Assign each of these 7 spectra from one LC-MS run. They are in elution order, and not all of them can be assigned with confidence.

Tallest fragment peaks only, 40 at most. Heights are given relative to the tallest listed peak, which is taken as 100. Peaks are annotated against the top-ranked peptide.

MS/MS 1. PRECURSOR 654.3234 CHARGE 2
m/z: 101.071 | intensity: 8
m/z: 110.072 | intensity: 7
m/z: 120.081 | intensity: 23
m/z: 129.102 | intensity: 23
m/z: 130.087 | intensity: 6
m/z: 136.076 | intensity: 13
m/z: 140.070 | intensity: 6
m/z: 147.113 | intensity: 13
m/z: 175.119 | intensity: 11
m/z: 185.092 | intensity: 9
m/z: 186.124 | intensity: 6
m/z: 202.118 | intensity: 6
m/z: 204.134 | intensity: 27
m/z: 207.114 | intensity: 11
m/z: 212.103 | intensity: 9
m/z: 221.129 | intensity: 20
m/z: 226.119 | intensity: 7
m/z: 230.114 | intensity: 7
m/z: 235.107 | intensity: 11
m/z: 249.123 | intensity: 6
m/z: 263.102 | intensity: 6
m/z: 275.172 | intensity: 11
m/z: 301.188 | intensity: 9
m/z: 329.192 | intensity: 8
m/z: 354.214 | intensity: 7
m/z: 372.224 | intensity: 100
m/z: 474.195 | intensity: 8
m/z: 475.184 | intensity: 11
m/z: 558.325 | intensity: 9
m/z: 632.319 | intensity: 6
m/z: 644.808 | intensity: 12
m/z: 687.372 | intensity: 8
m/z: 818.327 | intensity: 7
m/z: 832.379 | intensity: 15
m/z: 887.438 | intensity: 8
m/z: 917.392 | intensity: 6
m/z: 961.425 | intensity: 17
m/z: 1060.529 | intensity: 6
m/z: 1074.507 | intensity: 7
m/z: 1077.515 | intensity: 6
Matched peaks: {"147.113": "y1", "204.134": "y2", "275.172": "y3", "372.224": "y4", "558.325": "y6", "687.372": "y7", "1077.515": "y10", "230.114": "b2", "129.102": "y1-H2O", "130.087": "y1-NH3", "186.124": "y2-H2O", "354.214": "y4-H2O", "212.103": "b2-H2O", "474.195": "b4-H2O", "475.184": "b4-NH3", "818.327": "b7-H2O", "101.071": "a1", "202.118": "a2", "644.808": "p-H2O++", "221.129": "int. TF-CO", "226.119": "int. PAG", "235.107": "int. FD-CO", "249.123": "int. TF", "263.102": "int. FD", "120.081": "Imm-F"}
Possible identities:
- QTFDQESVPAGK at M+1 (prob. 90%)
Theoretical neutral mass: 1305.6201 Da

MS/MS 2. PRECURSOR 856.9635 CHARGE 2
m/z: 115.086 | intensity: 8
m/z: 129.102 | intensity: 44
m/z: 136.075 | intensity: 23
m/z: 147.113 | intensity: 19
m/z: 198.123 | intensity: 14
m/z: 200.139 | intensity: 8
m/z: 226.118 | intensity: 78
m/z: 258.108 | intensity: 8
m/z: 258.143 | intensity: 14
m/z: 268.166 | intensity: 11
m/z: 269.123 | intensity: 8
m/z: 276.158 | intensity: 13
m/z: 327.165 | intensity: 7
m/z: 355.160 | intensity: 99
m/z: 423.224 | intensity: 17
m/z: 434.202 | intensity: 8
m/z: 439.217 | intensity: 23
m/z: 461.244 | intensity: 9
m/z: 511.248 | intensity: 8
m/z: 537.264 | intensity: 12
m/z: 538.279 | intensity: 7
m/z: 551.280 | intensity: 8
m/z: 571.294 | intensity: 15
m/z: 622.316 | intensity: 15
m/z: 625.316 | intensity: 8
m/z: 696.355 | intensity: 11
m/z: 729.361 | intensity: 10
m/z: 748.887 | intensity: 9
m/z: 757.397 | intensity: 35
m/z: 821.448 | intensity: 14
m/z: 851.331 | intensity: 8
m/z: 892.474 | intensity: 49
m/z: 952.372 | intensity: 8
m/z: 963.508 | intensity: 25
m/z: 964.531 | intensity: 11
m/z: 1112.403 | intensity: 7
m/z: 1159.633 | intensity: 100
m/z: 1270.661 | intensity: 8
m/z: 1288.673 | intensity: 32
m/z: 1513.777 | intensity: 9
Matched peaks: no assignments
Possible identities: unidentified

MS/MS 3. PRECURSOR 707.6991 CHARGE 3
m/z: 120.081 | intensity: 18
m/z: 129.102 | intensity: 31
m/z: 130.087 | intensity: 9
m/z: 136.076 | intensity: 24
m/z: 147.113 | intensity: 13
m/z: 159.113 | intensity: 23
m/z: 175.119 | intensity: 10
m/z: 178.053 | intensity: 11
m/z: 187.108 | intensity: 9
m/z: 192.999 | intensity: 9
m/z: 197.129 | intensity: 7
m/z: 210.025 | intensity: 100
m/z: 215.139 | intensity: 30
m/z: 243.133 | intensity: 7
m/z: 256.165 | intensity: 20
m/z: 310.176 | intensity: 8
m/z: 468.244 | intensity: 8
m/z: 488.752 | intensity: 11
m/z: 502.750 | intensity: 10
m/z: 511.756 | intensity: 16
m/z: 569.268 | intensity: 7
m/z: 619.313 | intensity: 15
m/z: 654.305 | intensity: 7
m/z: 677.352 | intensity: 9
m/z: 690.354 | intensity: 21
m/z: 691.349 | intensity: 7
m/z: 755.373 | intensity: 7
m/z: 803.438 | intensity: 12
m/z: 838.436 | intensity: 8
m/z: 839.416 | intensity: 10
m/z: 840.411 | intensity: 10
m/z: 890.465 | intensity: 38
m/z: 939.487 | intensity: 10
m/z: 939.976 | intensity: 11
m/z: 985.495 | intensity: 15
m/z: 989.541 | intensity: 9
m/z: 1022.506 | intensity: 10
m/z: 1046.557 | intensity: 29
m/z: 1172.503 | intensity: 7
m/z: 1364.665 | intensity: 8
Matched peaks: {"147.113": "y1", "310.176": "y2", "468.244": "y4", "654.305": "y6", "838.436": "y8", "985.495": "y9", "939.487": "y16++", "243.133": "b2", "691.349": "b5", "1022.506": "b8", "511.756": "b8++", "677.352": "b11++", "129.102": "y1-H2O", "130.087": "y1-NH3", "502.750": "b8-H2O++", "215.139": "a2", "256.165": "int. ALA", "120.081": "Imm-F", "136.076": "Imm-Y"}
Possible identities:
- EIYERPPHIFALADSAYK at M+1 (prob. 99%)
Theoretical neutral mass: 2119.0738 Da

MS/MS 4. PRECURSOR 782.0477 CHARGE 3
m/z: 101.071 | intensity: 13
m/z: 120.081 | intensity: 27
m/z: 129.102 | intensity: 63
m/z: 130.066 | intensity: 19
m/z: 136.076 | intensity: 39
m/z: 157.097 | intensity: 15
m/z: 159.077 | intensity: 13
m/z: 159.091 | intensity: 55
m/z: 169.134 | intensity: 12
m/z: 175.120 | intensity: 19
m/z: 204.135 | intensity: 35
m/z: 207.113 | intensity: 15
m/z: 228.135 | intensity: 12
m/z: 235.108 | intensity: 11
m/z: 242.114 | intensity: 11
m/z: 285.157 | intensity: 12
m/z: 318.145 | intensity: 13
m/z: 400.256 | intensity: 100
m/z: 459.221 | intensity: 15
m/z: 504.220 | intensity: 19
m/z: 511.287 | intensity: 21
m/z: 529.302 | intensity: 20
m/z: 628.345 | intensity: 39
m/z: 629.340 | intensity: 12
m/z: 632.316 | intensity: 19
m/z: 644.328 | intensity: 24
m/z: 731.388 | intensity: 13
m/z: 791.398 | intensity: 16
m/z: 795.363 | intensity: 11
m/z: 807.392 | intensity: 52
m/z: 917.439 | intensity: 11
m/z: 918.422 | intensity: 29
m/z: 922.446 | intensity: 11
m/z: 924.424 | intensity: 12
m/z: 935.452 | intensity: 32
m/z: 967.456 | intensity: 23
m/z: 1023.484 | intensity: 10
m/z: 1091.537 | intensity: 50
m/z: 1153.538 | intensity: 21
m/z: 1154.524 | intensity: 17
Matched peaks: {"204.135": "y2", "400.256": "y4", "529.302": "y5", "644.328": "y6", "807.392": "y7", "935.452": "y8", "1091.537": "y10", "159.077": "b2", "967.456": "b9", "1153.538": "b10", "129.102": "y1-H2O", "511.287": "y5-H2O", "917.439": "y8-H2O", "918.422": "y8-NH3", "459.221": "y8-H2O++", "242.114": "b3-H2O", "157.097": "int. VG", "228.135": "int. VQ", "285.157": "int. GVQ", "318.145": "int. PGY", "101.071": "Imm-Q", "120.081": "Imm-F", "136.076": "Imm-Y", "159.091": "Imm-W"}
Possible identities:
- GTTDFKPGYWVGVQYDEPVGK at M+1 (prob. 99%)
Theoretical neutral mass: 2342.1219 Da

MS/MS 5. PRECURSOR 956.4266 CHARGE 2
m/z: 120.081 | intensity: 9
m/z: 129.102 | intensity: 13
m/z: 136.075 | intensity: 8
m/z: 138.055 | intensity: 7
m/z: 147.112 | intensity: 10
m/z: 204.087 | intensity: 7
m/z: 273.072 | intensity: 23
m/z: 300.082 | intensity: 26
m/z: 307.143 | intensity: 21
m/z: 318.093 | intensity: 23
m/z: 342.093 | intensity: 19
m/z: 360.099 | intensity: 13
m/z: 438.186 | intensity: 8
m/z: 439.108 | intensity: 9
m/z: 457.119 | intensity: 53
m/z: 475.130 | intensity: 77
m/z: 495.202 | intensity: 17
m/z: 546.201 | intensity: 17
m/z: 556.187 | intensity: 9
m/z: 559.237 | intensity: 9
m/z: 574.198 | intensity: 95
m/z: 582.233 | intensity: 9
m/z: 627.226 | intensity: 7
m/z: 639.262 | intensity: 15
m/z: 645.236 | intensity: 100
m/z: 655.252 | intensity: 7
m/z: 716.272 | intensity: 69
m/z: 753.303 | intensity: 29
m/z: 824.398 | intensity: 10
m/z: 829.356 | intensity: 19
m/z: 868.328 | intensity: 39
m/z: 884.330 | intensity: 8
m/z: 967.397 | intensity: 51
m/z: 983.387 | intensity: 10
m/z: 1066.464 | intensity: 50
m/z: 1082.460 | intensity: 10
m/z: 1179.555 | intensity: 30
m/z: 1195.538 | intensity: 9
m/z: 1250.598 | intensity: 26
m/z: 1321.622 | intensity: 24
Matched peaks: {"147.112": "y1", "307.143": "y2", "438.186": "y3", "495.202": "y4", "582.233": "y5", "639.262": "y6", "753.303": "y7", "868.328": "y8", "967.397": "y9", "1066.464": "y10", "1179.555": "y11", "1250.598": "y12", "318.093": "b3", "129.102": "y1-H2O", "300.082": "b3-H2O"}
Possible identities:
- DDSDVQALVVDNGSGMC(+57.02)K at M+2 (prob. 90%)
Theoretical neutral mass: 1908.8193 Da

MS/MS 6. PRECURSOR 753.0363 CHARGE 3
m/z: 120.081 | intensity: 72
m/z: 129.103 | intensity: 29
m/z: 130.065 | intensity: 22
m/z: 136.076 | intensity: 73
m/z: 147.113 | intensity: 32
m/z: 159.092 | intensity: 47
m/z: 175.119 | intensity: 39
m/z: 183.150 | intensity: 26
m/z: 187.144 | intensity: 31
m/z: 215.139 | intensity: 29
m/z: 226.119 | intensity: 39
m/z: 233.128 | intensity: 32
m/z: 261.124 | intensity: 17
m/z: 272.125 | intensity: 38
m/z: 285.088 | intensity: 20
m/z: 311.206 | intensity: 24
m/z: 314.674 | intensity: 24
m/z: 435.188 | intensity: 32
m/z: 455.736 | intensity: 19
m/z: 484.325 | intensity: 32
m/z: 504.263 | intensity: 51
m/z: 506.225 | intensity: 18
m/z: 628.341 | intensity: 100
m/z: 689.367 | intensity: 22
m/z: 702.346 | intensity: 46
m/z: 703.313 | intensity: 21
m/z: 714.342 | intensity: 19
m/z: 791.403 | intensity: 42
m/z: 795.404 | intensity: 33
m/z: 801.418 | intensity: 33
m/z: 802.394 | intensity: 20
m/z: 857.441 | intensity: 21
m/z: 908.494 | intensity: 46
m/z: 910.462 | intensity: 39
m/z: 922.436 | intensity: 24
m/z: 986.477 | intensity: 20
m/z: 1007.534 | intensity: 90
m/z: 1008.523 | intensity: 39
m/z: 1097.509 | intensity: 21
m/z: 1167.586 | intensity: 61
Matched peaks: {"147.113": "y1", "910.462": "y7", "455.736": "y7++", "504.263": "y8++", "702.346": "b6", "801.418": "b7", "129.103": "y1-H2O", "795.404": "y6-H2O", "506.225": "int. VYDQ", "714.342": "int. PPEQYV", "120.081": "Imm-F", "136.076": "Imm-Y", "159.092": "Imm-W"}
Possible identities:
- VPVYDQVFWDPPEQYVFK at M+1 (prob. 90%)
Theoretical neutral mass: 2255.0939 Da

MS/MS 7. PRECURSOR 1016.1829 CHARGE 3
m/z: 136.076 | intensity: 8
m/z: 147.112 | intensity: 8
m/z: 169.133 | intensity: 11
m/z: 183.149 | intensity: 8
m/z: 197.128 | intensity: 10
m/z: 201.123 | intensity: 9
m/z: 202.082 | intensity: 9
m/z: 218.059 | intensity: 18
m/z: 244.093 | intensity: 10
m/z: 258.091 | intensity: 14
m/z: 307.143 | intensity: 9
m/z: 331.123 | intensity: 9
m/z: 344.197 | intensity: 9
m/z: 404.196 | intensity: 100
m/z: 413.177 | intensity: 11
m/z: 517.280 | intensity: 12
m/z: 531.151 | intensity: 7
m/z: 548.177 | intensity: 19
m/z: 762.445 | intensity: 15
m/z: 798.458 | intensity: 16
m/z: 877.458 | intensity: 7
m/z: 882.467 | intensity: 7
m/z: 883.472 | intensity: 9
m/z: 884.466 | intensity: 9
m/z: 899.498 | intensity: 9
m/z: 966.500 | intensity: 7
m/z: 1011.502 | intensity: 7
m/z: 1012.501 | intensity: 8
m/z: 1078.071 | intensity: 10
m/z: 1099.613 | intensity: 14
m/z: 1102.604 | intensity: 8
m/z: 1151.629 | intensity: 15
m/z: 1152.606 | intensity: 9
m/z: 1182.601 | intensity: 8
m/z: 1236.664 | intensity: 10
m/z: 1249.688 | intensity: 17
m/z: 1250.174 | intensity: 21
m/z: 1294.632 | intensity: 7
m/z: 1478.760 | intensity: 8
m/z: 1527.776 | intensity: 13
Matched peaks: {"147.112": "y1", "307.143": "y2", "404.196": "y3", "517.280": "y4", "798.458": "y7", "899.498": "y8", "1099.613": "y10", "1236.664": "y11", "1527.776": "y13", "1078.071": "y20++", "1151.629": "y21++", "1249.688": "y23++", "218.059": "b2", "548.177": "b5", "882.467": "y8-NH3", "531.151": "b5-NH3", "169.133": "int. PV-CO", "197.128": "int. PV", "201.123": "int. SL", "202.082": "int. SN", "244.093": "int. NE", "258.091": "int. PC(+57.02)", "331.123": "int. SNE", "344.197": "int. PVF", "136.076": "Imm-Y", "883.472": "y8-NH3 13C"}
Possible identities:
- GC(+57.02)SNEPVFGSLASLVYQHSITPLALPC(+57.02)K at M+1 (prob. 90%)
Theoretical neutral mass: 3044.5100 Da

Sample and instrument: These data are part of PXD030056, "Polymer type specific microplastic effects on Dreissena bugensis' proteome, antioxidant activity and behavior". Sample source (organism): Dreissena rostriformis bugensis. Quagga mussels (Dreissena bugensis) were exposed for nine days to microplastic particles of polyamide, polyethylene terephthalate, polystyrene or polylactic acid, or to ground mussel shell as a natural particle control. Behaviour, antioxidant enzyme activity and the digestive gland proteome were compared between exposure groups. Sample details: material: digestive gland. Proteins were proteolysed with trypsin. MS instrument: Q Exactive HF-X.